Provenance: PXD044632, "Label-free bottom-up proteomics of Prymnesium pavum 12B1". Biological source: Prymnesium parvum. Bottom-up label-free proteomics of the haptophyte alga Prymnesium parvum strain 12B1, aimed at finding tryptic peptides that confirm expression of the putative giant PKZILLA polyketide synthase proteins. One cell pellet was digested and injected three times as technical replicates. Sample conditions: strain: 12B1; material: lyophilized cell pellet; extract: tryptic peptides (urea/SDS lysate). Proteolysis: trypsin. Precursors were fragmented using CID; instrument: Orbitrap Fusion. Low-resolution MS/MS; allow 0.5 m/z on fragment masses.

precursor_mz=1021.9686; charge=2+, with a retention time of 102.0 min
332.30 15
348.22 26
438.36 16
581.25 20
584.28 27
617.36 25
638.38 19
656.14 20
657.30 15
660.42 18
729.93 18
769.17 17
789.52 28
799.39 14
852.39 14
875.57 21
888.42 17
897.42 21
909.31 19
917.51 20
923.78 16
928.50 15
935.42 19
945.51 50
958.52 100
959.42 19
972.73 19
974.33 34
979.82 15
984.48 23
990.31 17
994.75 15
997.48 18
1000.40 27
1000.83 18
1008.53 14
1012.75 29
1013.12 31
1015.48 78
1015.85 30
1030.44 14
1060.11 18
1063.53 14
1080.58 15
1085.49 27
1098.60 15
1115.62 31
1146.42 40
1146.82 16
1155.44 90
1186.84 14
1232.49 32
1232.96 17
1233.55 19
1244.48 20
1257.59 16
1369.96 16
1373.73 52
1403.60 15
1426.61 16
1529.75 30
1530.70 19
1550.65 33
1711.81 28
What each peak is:
ion	m/z
y10	958.52
y11	1015.48
y12	1146.42
y15	1550.65
prec-H2O++	1013.12
b9	1085.49
a8	1000.40
y4	348.22
y7	617.36
b7	897.42
y10 13C	959.42
y11-H2O	997.48
b12	1426.61
y13-NH3	1257.59
y14	1403.60
Possible identities:
1) YDTIFEQMGPEDGLVSGGK 90%
Modified residues: none
Chemical formula: C89H135N21O32S
Precursor mass error: -3.7 ppm
Explained intensity: 31%
Bonds covered: 7 of 18
Taxon: Prymnesium parvum
Measured neutral mass: 2041.923 Da
Order taken from the database: Y1-I4, E6-Q7, P10-D12, G13-V15, S16-K19